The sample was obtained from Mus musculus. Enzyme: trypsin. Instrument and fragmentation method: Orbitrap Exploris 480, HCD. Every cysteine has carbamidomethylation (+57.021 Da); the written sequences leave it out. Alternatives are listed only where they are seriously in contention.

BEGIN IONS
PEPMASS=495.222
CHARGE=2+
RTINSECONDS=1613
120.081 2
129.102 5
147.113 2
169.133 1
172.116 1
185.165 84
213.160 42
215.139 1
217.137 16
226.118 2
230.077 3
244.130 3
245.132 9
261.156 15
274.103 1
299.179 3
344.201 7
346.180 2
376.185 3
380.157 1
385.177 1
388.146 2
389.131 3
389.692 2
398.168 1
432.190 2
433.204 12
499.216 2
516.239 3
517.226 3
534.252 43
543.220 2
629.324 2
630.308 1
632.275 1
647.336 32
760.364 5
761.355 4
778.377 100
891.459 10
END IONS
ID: none found